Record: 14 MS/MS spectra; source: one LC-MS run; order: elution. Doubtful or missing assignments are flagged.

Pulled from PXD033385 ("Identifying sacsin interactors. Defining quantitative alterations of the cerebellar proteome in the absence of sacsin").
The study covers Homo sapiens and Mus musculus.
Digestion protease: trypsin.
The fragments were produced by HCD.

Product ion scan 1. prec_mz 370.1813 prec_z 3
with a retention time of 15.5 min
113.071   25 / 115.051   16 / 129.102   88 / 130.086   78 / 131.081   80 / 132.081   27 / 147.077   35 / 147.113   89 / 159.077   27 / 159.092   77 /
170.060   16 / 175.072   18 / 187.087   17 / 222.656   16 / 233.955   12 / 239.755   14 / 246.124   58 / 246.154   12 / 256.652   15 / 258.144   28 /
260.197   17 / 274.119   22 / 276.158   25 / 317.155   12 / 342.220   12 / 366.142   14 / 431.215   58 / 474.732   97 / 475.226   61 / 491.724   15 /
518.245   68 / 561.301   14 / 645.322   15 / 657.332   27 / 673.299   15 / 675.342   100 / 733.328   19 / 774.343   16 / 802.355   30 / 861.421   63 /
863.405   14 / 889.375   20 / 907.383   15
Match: ASSWNREEK at M+2
Match probability: 99%
Backbone bonds with an ion: 7 of 8 | Neutral mass: 1107.522 Da (M+2 peak)
Explained peaks: 129.102 is y1-18, 130.086 is y1-17, 131.081 is a2, 147.077 is SS-28 internal, 147.113 is y1, 159.077 is b2, 159.092 is Imm-W, 175.072 is SS internal, 246.124 is SW-28 internal, 258.144 is y2-18, 274.119 is SW internal, 276.158 is y2, 431.215 is y6^2, 474.732 is y7^2, 518.245 is y8^2, 561.301 is y4, 657.332 is y5-18, 675.342 is y5, 861.421 is y6

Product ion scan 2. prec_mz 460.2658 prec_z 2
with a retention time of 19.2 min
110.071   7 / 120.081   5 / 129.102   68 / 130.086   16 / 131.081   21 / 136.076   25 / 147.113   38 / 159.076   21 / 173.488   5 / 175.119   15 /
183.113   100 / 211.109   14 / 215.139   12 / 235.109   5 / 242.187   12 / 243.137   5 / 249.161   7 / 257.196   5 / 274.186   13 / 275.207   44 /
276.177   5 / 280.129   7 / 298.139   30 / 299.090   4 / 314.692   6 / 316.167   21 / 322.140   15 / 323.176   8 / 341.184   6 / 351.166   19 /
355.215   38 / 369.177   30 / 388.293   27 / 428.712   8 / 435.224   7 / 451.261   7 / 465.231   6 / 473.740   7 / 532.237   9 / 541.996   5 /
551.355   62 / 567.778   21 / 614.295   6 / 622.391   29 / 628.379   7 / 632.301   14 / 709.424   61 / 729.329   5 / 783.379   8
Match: (-18.01)-EVSAYIKK
Match probability: 75%
Other contenders: something unlisted (25%)
Neutral mass: 918.517 Da
Explained peaks: 129.102 is y1-18, 130.086 is y1-17, 131.081 is SA-28 internal, 136.076 is Imm-Y, 147.113 is y1, 159.076 is SA internal, 183.113 is a2, 211.109 is b2, 235.109 is AY internal, 242.187 is IK internal, 257.196 is y2-18, 275.207 is y2, 276.177 is y4^2, 280.129 is b3-18, 298.139 is b3, 322.140 is SAY internal, 341.184 is a4, 351.166 is b4-18, 355.215 is y6^2, 369.177 is b4, 388.293 is y3, 435.224 is SAYI internal, 451.261 is prec-18^2, 532.237 is b5, 551.355 is y4, 622.391 is y5, 709.424 is y6

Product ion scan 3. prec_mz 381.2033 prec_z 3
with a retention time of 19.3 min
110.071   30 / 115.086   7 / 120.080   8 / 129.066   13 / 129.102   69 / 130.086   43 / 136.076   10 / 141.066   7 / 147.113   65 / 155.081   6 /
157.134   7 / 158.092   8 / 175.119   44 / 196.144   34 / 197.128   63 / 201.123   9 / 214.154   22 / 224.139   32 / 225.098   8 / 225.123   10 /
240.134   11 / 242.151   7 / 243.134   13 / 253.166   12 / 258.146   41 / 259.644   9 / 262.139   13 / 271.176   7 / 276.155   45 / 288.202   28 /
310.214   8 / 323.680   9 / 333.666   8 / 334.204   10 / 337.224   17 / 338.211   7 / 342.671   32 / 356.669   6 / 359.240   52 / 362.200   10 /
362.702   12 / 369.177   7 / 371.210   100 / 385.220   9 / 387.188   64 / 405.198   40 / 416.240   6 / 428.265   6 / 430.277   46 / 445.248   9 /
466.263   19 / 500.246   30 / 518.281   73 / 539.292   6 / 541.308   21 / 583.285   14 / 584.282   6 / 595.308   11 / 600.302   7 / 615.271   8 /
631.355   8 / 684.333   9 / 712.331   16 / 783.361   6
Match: LRDDT(-18.01)EAAIR
Match probability: 50%
Other contenders: LRDDTE(-18.01)AAIR (35%)
Neutral mass: 1140.588 Da
Explained peaks for the leading candidate: 158.092 is y1-17, 175.119 is y1, 253.166 is b2-17, 271.176 is y2-17, 288.202 is y2, 356.669 is b6^2, 359.240 is y3, 385.220 is b3, 430.277 is y4, 500.246 is b4, 541.308 is y5-18, 583.285 is b5, 684.333 is a6, 712.331 is b6, 783.361 is b7

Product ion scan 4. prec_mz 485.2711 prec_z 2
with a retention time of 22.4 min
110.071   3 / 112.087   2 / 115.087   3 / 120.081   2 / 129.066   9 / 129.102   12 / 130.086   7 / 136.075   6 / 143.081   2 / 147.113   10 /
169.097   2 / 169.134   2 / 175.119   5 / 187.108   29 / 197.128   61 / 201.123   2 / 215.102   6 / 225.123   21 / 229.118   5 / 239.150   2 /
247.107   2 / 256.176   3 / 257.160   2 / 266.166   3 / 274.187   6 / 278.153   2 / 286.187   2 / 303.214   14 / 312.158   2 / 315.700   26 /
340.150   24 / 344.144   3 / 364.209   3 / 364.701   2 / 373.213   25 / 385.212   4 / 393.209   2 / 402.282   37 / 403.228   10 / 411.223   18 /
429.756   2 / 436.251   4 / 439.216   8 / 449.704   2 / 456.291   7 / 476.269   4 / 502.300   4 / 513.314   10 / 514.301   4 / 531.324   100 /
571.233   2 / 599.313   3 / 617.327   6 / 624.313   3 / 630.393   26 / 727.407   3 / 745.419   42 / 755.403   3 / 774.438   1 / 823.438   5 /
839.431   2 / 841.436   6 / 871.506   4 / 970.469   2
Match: (-18.01)-EIDVEVRK
Match probability: 90%
Backbone bonds with an ion: 7 of 7 | Neutral mass: 968.528 Da
Explained peaks: 112.087 is Imm-R-17, 129.102 is y1-18, 130.086 is y1-17, 147.113 is y1, 187.108 is DV-28 internal, 197.128 is a2, 201.123 is ID-28 internal, 215.102 is DV internal, 225.123 is b2, 229.118 is ID internal, 256.176 is VR internal, 257.160 is y4-18^2, 266.166 is y4^2, 286.187 is y2-17, 303.214 is y2, 312.158 is a3, 315.700 is y5^2, 340.150 is b3, 344.144 is DVE internal, 364.209 is y6-18^2, 364.701 is y6-17^2, 373.213 is y6^2, 402.282 is y3, 411.223 is a4, 429.756 is y7^2, 439.216 is b4, 476.269 is prec-18^2, 513.314 is y4-18, 514.301 is y4-17, 531.324 is y4, 630.393 is y5, 727.407 is y6-18, 745.419 is y6, 823.438 is b7

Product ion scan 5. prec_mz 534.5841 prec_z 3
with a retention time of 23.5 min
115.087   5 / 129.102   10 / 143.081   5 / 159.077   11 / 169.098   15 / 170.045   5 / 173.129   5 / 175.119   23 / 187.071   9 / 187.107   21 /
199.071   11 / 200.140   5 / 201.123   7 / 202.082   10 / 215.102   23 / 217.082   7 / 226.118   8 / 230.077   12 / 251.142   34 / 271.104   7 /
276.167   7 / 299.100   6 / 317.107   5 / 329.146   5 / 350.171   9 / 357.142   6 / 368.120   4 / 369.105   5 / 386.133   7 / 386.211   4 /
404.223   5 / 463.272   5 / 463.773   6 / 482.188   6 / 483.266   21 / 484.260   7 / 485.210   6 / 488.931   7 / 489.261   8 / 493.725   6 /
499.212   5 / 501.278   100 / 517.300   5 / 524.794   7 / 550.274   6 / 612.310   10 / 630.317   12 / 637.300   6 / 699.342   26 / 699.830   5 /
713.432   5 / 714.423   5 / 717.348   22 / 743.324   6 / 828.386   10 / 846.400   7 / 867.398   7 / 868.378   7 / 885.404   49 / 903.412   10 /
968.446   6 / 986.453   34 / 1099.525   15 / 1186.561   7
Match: VDNSSLTGES(-18.01)EPQTR
Match probability: 55%
Other contenders: VDNSSLTGE(-18.01)SEPQTR (25%); VDNSSLTGESE(-18.01)PQTR (10%); something unlisted (10%)
Neutral mass: 1600.730 Da
Explained peaks for the leading candidate: 159.077 is TG internal, 173.129 is SL-28 internal, 175.119 is y1, 187.071 is GE internal, 187.107 is a2, 199.071 is ES(-18.01) internal, 201.123 is SL internal, 202.082 is NS internal, 215.102 is b2, 226.118 is PQ internal, 230.077 is DN internal, 251.142 is y4^2, 276.167 is y2, 299.100 is DNS-18 internal, 317.107 is DNS internal, 329.146 is b3, 350.171 is y6^2, 357.142 is TGES(-18.01) internal, 386.211 is y3-18, 404.223 is y3, 483.266 is y4-18, 484.260 is y4-17, 485.210 is y9-17^2, 493.725 is y9^2, 501.278 is y4, 550.274 is y10^2, 612.310 is y5-18, 630.317 is y5, 637.300 is y12^2, 699.342 is y6, 717.348 is b7, 743.324 is y14-17^2, 828.386 is y7, 867.398 is y8-18, 868.378 is y8-17, 885.404 is y8, 903.412 is b9, 968.446 is y9-18, 986.453 is y9, 1099.525 is y10, 1186.561 is y11

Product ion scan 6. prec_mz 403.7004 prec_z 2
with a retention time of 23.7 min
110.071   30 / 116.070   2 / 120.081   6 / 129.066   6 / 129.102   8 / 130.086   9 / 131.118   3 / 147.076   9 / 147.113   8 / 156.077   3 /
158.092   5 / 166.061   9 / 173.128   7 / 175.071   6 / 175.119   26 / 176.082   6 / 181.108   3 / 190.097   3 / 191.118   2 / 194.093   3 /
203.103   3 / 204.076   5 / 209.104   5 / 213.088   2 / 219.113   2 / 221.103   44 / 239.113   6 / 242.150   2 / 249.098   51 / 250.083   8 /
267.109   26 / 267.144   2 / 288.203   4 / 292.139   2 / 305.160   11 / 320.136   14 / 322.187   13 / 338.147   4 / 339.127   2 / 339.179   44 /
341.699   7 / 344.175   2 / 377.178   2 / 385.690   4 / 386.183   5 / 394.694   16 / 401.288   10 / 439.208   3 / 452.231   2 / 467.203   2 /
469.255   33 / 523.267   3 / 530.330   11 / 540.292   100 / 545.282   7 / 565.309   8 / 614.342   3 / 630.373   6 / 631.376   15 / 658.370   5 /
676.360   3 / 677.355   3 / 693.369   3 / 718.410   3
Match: EHAKQHG
Match probability: 70%
Other contenders: something unlisted (30%)
Neutral mass: 805.386 Da
Explained peaks: 110.071 is Imm-H, 181.108 is HA-28 internal, 209.104 is HA internal, 239.113 is a2, 249.098 is b2-18, 267.109 is b2, 320.136 is b3-18, 338.147 is b3, 339.179 is y6^2, 394.694 is prec-18^2, 452.231 is y4-17, 469.255 is y4, 523.267 is y5-17, 540.292 is y5, 677.355 is y6

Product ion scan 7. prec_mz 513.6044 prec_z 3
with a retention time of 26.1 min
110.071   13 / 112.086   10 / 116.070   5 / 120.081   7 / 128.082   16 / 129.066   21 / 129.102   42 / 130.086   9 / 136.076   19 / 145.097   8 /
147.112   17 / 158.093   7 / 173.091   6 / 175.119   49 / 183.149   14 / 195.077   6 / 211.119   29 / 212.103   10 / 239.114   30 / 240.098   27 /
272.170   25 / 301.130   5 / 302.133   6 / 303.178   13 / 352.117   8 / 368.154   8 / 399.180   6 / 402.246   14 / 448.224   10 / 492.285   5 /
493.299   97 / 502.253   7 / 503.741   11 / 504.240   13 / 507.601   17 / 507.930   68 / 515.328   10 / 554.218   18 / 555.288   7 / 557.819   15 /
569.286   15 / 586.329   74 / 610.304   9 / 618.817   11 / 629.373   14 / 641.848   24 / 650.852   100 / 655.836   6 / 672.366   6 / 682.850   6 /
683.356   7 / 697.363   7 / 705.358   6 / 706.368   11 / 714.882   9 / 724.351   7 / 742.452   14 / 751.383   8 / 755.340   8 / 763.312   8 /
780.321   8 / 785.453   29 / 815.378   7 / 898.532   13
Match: unassigned
Neutral mass: 1537.791 Da

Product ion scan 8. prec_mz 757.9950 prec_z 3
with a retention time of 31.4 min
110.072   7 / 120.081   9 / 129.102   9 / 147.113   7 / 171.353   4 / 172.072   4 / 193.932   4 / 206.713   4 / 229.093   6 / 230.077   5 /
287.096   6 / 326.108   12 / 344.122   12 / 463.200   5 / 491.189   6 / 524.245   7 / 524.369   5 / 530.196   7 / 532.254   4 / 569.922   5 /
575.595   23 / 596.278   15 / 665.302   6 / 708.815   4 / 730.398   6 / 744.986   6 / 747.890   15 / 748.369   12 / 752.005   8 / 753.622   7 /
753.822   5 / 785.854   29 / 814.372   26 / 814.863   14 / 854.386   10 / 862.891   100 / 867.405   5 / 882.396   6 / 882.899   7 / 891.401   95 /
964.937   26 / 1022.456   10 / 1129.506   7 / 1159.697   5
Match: GGGGN(+0.98)FGPGPGSNFRGGSDGYGSGR
Match probability: 90%
Backbone bonds with an ion: 10 of 24 | Neutral mass: 2270.963 Da
Explained peaks: 120.081 is Imm-F, 172.072 is b3, 229.093 is b4, 230.077 is GGN(+0.98) internal, 287.096 is GGGN(+0.98) internal, 326.108 is b5-18, 344.122 is b5, 491.189 is b6, 530.196 is b7-18, 596.278 is y6, 665.302 is y13^2, 708.815 is y14^2, 785.854 is y16^2, 814.372 is y17^2, 854.386 is y18-17^2, 862.891 is y18^2, 882.396 is y19-18^2, 882.899 is y19-18^2 iso1, 891.401 is y19^2, 964.937 is y20^2, 1022.456 is y21^2

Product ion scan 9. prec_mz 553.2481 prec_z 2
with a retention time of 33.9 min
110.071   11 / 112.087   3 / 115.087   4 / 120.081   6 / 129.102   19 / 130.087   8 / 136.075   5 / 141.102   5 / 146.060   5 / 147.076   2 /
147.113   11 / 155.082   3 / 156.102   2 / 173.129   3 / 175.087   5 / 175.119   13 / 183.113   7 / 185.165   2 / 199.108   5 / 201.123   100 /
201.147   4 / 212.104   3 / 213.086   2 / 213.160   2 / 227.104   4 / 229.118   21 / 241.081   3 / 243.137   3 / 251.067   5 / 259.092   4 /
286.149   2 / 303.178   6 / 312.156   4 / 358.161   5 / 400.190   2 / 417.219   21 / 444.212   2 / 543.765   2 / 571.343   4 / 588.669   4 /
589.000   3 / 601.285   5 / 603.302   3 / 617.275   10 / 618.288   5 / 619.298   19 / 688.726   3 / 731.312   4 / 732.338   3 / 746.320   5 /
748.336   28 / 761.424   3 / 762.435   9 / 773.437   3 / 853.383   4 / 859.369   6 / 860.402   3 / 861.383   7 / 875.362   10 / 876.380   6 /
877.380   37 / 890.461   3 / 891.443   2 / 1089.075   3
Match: DLEEW(+15.99)NQR
Match probability: 75%
Other contenders: something unlisted (25%)
Neutral mass: 1104.482 Da
Explained peaks: 112.087 is Imm-R-17, 175.119 is y1, 201.123 is a2, 229.118 is b2, 241.081 is EE-18 internal, 259.092 is EE internal, 286.149 is y2-17, 303.178 is y2, 358.161 is b3, 400.190 is y3-17, 417.219 is y3, 601.285 is y4-18, 619.298 is y4, 731.312 is y5-17, 748.336 is y5, 859.369 is y6-18, 877.380 is y6

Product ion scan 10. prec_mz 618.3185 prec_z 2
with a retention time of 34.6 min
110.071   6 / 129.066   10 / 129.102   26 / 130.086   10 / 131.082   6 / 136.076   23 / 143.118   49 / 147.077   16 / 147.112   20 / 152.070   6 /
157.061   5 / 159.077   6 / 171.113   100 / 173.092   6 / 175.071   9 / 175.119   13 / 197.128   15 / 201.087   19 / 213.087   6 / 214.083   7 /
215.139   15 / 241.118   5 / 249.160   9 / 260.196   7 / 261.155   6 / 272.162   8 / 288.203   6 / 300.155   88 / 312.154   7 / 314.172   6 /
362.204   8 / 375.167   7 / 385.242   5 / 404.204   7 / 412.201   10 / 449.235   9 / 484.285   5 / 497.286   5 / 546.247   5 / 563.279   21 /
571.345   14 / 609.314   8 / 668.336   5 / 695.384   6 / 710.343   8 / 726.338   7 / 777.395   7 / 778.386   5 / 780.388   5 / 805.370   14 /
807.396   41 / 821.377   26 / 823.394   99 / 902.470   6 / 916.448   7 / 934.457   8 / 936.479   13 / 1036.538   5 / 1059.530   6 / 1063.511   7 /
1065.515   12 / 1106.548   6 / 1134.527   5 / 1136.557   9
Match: VAEIP(+15.99)FNSTNK
Match probability: 75%
Other contenders: something unlisted (25%)
Neutral mass: 1234.622 Da
Explained peaks: 129.102 is y1-18, 130.086 is y1-17, 143.118 is a2, 147.112 is y1, 171.113 is b2, 173.092 is AE-28 internal, 201.087 is AE internal, 261.155 is y2, 272.162 is a3, 300.155 is b3, 314.172 is AEI internal, 362.204 is y3, 375.167 is P(+15.99)FN internal, 412.201 is y7^2, 449.235 is y4, 546.247 is y5-17, 563.279 is y5, 609.314 is prec-18^2, 710.343 is y6, 823.394 is y7, 936.479 is y8, 1065.515 is y9, 1136.557 is y10

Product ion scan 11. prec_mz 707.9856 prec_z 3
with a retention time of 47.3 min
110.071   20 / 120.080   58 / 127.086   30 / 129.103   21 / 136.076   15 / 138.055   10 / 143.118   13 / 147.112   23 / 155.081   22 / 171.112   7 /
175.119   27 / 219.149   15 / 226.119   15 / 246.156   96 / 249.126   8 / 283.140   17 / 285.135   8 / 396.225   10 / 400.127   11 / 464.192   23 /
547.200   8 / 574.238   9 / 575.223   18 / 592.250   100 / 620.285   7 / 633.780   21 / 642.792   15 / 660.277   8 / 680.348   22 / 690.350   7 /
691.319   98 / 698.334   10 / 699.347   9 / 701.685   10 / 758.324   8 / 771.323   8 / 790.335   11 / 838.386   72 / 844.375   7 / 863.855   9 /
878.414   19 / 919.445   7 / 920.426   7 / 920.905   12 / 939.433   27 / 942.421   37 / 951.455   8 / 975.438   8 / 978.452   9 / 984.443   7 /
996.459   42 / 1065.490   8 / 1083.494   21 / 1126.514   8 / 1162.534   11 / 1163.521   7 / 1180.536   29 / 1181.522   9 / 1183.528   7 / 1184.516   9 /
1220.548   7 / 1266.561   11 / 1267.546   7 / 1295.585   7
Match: GPQLFHM(+15.99)DPSGTFVQCDAR
Match probability: 95%
Backbone bonds with an ion: 16 of 18 | Neutral mass: 2120.935 Da
Explained peaks: 110.071 is Imm-H, 120.080 is Imm-F, 127.086 is a2, 155.081 is b2, 175.119 is y1, 226.119 is PQ internal, 246.156 is y2, 249.126 is TF internal, 283.140 is b3, 285.135 is FH internal, 396.225 is b4, 400.127 is HM(+15.99)D internal, 464.192 is y4, 547.200 is FHM(+15.99)D internal, 574.238 is y5-18, 575.223 is y5-17, 592.250 is y5, 633.780 is b12-18^2, 642.792 is b12^2, 680.348 is b6, 691.319 is y6, 790.335 is y14^2, 838.386 is y7, 863.855 is y15^2, 878.414 is b8-64, 920.426 is y16^2, 939.433 is y8, 942.421 is b8, 975.438 is y17-18^2, 978.452 is y9-18, 984.443 is y17^2, 996.459 is y9, 1065.490 is y10-18, 1083.494 is y10, 1126.514 is b10, 1162.534 is y11-18, 1163.521 is y11-17, 1180.536 is y11, 1183.528 is b11, 1266.561 is b12-18, 1267.546 is b12-17, 1295.585 is y12

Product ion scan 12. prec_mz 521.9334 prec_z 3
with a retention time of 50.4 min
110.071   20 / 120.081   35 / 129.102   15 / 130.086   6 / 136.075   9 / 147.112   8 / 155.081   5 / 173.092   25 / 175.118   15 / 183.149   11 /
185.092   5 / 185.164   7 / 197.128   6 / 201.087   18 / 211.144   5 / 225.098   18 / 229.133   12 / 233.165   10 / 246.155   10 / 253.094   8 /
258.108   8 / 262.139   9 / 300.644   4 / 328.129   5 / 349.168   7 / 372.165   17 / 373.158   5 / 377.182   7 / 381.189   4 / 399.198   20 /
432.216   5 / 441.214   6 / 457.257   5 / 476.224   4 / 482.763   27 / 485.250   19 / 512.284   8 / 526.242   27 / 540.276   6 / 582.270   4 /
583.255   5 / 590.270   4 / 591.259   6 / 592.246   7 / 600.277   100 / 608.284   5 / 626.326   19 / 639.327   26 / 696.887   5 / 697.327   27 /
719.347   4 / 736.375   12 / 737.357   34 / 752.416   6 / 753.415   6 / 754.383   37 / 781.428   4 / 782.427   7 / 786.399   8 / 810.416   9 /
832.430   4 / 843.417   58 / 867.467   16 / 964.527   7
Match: QNFID(-18.01)PLQNLHDK
Match probability: 70%
Other contenders: something unlisted (30%)
Neutral mass: 1562.778 Da
Explained peaks: 110.071 is Imm-H, 120.081 is Imm-F, 129.102 is y1-18, 130.086 is y1-17, 147.112 is y1, 183.149 is PL-28 internal, 211.144 is PL internal, 225.098 is b2-18, 253.094 is HD internal, 262.139 is y2, 372.165 is b3-18, 381.189 is y3-18, 399.198 is y3, 482.763 is y8^2, 485.250 is b4-18, 512.284 is y4, 582.270 is b5-18, 583.255 is b5-17, 600.277 is b5, 626.326 is y5, 697.327 is b6, 736.375 is y6-18, 737.357 is y6-17, 754.383 is y6, 810.416 is b7, 867.467 is y7, 964.527 is y8

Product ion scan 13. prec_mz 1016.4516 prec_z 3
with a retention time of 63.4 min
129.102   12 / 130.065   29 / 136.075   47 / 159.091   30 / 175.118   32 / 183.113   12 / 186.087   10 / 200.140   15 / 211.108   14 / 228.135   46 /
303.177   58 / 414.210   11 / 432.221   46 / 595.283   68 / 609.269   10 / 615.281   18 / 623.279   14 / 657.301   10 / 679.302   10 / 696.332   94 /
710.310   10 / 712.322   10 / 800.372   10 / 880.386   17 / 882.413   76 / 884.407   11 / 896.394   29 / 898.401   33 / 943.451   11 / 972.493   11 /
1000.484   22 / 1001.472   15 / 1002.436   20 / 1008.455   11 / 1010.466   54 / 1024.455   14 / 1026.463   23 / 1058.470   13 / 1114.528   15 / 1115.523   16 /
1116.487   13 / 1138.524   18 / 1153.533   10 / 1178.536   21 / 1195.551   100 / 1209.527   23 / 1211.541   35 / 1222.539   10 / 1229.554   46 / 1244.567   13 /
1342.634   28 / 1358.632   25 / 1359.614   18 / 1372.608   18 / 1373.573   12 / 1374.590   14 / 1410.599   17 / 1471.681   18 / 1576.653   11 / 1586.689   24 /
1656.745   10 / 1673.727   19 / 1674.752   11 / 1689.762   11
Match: not identified
Neutral mass: 3046.333 Da

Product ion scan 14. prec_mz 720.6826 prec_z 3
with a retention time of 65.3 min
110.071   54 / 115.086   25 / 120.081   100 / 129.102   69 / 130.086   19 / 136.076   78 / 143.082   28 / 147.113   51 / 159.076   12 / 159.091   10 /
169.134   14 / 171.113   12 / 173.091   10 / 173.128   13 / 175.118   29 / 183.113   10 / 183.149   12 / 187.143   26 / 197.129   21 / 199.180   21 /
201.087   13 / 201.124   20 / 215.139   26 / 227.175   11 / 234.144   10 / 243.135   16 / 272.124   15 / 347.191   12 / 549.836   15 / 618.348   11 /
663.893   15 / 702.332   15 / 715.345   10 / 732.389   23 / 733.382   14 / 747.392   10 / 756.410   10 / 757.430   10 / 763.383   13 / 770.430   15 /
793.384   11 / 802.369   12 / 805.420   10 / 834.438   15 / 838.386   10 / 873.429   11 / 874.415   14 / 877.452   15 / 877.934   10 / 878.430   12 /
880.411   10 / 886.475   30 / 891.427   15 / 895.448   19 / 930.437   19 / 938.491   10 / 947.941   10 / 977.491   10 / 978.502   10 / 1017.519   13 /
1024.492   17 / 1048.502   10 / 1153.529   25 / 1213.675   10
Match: QLQEFSSAIEEYNSALAEK at M+3
Match probability: 90%
Backbone bonds with an ion: 8 of 18 | Neutral mass: 2159.026 Da (M+3 peak)
Explained peaks: 120.081 is Imm-F, 129.102 is y1-18, 130.086 is y1-17, 136.076 is Imm-Y, 147.113 is y1, 347.191 is y3, 618.348 is y6, 715.345 is b6-18, 732.389 is y7, 802.369 is b7-18, 877.452 is y8-18, 878.430 is y8-17, 891.427 is b8, 895.448 is y8, 1024.492 is y9, 1153.529 is y10